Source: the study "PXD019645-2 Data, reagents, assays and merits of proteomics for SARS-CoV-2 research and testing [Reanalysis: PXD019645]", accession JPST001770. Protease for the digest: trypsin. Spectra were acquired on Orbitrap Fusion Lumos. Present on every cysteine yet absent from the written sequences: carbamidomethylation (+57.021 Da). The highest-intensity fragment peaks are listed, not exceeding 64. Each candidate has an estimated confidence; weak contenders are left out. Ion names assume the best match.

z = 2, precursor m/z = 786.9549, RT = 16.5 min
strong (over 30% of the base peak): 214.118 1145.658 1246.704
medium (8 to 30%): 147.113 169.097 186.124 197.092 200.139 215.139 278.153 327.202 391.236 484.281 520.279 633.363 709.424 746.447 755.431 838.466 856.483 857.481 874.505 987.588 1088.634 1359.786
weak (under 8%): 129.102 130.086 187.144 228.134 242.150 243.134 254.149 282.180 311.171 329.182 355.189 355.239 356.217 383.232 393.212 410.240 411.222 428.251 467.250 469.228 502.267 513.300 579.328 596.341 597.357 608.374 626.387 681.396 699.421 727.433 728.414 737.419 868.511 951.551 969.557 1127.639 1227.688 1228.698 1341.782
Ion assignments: 129.102 (y1-H2O) | 130.086 (y1-NH3) | 147.113 (y1) | 186.124 (a2) | 187.144 (int LT-CO) | 197.092 (b2-NH3) | 200.139 (int NL-CO) | 214.118 (b2) | 215.139 (int LT) | 228.134 (int NL) | 242.150 (int IQ) | 243.134 (int LE) | 278.153 (y2) | 311.171 (int NLT-H2O) | 327.202 (b3) | 329.182 (int NLT) | 356.217 (int LLE) | 391.236 (y3) | 410.240 (b4-H2O) | 411.222 (b4-NH3) | 428.251 (b4) | 502.267 (y4-H2O) | 520.279 (y4) | 633.363 (y5) | 681.396 (b7-H2O) | 728.414 (y13-H2O++) | 737.419 (y13++) | 746.447 (y6) | 857.481 (y7-NH3) | 874.505 (y7) | 987.588 (y8) | 1088.634 (y9) | 1127.639 (y10-H2O) | 1145.658 (y10) | 1228.698 (y11-H2O) | 1246.704 (y11) | 1341.782 (y12-H2O) | 1359.786 (y12)
Best match: VNLTGTIQLLEIMK
Confidence: 99%
PTMs: none | Formula: C70H125N17O21S | Calculated monoisotopic mass: 1571.8957 Da | Precursor mass error: -0.3 ppm | Backbone bonds with an ion: 13 of 13 | Stretches of unproven order: none